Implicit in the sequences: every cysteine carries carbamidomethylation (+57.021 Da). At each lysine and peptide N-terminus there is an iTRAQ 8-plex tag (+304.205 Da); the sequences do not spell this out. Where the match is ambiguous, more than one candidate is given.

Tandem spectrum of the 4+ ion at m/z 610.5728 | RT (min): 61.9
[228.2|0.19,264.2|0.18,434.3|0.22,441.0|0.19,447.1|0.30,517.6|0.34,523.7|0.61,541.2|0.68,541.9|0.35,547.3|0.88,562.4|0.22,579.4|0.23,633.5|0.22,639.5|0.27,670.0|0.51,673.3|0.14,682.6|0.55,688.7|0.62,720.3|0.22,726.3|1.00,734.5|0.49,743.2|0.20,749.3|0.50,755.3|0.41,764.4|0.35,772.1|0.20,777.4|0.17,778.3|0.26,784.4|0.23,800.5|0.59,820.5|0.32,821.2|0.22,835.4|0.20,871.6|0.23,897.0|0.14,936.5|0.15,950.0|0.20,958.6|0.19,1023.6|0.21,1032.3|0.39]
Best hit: ELTEEKETAFEFLSSA 99%
Modifications: only the fixed ones | Monoisotopic mass: 2438.2678 Da | Precursor error: -2.3 ppm | Bonds covered: 10 of 15 | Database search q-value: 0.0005 | Protein match: Malate dehydrogenase, cytoplasmic (Mdh1, O88989) | Protein positions: 319-334 | Neutral mass: 2438.262 Da
Matched peaks:
  264.2 y3
  434.3 b1
  547.3 b2
  670.0 b6^2
  734.5 b7^2
  777.4 b4
  800.5 y7
  820.5 b9^2
  871.6 y8
  958.6 b11^2
  1032.3 b12^2

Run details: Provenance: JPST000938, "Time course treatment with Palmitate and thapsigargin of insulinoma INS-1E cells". The sample was obtained from Rattus rattus. Conditions of this sample: material: INS-1E insulinoma cells; strain: INS-1E. The sample was digested using trypsin. For these measurements the instrument was LTQ Orbitrap Velos and fragmentation was done by CID. MS2 resolution: low (0.5 m/z tolerance).